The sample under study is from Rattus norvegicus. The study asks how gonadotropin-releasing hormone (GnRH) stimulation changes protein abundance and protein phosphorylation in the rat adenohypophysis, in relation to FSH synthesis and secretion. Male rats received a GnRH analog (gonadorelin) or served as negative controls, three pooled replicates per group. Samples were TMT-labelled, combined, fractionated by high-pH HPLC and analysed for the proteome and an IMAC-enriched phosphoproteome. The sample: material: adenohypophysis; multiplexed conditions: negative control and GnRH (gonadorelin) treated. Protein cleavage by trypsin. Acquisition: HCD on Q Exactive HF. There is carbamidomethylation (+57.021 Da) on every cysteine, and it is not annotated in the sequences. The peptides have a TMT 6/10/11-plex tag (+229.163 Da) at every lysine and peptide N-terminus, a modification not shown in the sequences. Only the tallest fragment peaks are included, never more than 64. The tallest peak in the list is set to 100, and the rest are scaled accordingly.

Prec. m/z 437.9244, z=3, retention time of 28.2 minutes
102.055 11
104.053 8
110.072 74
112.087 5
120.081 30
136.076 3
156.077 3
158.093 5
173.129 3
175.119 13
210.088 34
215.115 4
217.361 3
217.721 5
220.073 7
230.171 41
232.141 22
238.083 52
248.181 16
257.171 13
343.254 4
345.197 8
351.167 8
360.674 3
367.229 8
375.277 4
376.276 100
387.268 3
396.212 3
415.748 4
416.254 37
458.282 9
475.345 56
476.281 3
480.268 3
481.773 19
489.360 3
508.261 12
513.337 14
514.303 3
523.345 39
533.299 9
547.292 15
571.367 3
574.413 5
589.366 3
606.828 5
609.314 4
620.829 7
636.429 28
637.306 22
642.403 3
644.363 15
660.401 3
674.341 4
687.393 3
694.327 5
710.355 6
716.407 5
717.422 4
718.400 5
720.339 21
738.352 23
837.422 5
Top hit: DYETVVK (99%)
Modifications: only the fixed ones; Calculated mass: 1310.7488 Da; Share of listed intensity explained: 35%; Backbone bonds with an ion: 6 of 6; Residues whose order the peaks leave open: none
Fragment ions:
102.055 11 Imm-E
104.053 8 ?
110.072 74 ?
112.087 5 ?
120.081 30 ?
136.076 3 Imm-Y
156.077 3 ?
158.093 5 ?
173.129 3 ?
175.119 13 ?
210.088 34 ?
215.115 4 ?
217.361 3 ?
217.721 5 ?
220.073 7 ?
230.171 41 intact tag
232.141 22 ?
238.083 52 ?
248.181 16 ?
257.171 13 ?
343.254 4 ?
345.197 8 b1
351.167 8 ?
360.674 3 ?
367.229 8 ?
375.277 4 ?
376.276 100 y1
387.268 3 ?
396.212 3 ?
415.748 4 ?
416.254 37 ?
458.282 9 ?
475.345 56 y2
476.281 3 ?
480.268 3 a2
481.773 19 ?
489.360 3 ?
508.261 12 b2
513.337 14 ?
514.303 3 ?
523.345 39 ?
533.299 9 ?
547.292 15 ?
571.367 3 ?
574.413 5 y3
589.366 3 ?
606.828 5 ?
609.314 4 a3
620.829 7 ?
636.429 28 ?
637.306 22 b3
642.403 3 ?
644.363 15 ?
660.401 3 ?
674.341 4 ?
687.393 3 ?
694.327 5 ?
710.355 6 a4
716.407 5 ?
717.422 4 ?
718.400 5 ?
720.339 21 b4-H2O
738.352 23 b4
837.422 5 b5